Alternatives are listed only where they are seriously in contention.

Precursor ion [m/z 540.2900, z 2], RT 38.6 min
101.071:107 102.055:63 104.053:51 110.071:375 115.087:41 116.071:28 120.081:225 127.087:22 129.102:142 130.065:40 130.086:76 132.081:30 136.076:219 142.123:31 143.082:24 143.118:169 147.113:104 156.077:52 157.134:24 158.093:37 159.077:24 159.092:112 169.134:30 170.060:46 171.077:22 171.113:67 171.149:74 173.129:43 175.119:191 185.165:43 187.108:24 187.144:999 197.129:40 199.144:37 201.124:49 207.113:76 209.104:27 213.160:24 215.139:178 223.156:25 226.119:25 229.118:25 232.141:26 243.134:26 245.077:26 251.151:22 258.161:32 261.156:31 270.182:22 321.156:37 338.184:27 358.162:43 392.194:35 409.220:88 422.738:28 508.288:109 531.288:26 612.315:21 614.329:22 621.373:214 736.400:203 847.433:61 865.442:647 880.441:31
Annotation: y1 175.119 | y2 338.184 | y3 409.220 | y4 508.288 | y5 621.373 | y6 736.400 | y7 865.442 | b2 215.139 | y1-NH3 158.093 | y2-NH3 321.156 | y3-NH3 392.194 | y7-H2O 847.433 | b2-H2O 197.129 | a2 187.144 | precursor-H2O++ 531.288 | internal VA-CO 143.118 | internal VA 171.113 | internal LV-CO 185.165 | internal DL-CO 201.124 | internal LV 213.160 | internal DL 229.118 | internal IE 243.134 | internal ED 245.077 | internal IED 358.162 | imm(E) 102.055 | imm(Y) 136.076
Candidate: TIEDLVAYR
Assignment confidence: 99%
Modifications: none
Formula: C48H78N12O16
Theoretical neutral mass: 1078.5659 Da
Precursor mass error: -0.4 ppm
Neutral mass: 1078.565 Da
Termini: one end was not made by the enzyme

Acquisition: The sample was digested using trypsin. The method of fragmentation was HCD.